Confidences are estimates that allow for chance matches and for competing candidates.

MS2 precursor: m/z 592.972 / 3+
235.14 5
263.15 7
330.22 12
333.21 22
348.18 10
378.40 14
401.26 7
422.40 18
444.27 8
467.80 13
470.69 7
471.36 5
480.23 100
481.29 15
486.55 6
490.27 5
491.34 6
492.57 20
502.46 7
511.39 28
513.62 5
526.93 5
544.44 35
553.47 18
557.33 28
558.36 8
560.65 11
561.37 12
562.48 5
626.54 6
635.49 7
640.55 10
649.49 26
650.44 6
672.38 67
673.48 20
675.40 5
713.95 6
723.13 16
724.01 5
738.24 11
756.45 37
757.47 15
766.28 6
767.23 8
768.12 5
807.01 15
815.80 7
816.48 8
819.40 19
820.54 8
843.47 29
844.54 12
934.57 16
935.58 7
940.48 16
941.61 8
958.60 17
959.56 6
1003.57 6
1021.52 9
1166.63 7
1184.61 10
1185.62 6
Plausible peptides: {"KLSDIDFDSYIFSVK": "firm"}
PTMs: none | Theoretical neutral mass: 1775.8982 Da | Cleavages seen: 9 of 14 | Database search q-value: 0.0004 | Protein match: DHH family phosphoesterase (mhp006, Q602E4) | Stretches of unproven order: K1-D4, S13-K15
Ion assignments: 333.21 y3 +SVK; 480.23 y4 +F; 756.45 y6 +YI; 843.47 y7 +S; 422.40 y7²⁺; 958.60 y8 +D; 553.47 y9²⁺ +F; 444.27 b4; 557.33 b5 +I; 672.38 b6 +D; 819.40 b7 +F; 934.57 b8 +D; 467.80 b8²⁺; 1021.52 b9 +S; 511.39 b9²⁺; 1184.61 b10 +Y; 649.49 b11²⁺ +I; 723.13 b12²⁺ +F; 940.48 y8-H2O; 544.44 y9-H2O²⁺; 401.26 b7-H2O²⁺; 1003.57 b9-H2O; 1166.63 b10-H2O; 640.55 b11-H2O²⁺; 713.95 b12-H2O²⁺; 807.01 b14-H2O²⁺; 481.29 y4 M+1; 558.36 b5 M+1; 673.48 b6 M+1; 757.47 y6 M+1; 820.54 b7 M+1; 844.54 y7 M+1; 935.58 b8 M+1; 941.61 y8-H2O M+1; 959.56 y8 M+1; 1185.62 b10 M+1

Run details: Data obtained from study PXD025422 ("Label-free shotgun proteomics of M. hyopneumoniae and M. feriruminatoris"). The study covers Mesomycoplasma hyopneumoniae 232 and Mycoplasma feriruminatoris. The sample: strain: 232; material: cells; medium: Hayflick medium without glucose with 0.5% sodium pyruvate; time: 48 h growth. The protease here was trypsin. Spectra were acquired by CID fragmentation; the instrument was LTQ Orbitrap Velos. Expect fragment mass errors of up to 0.5 m/z.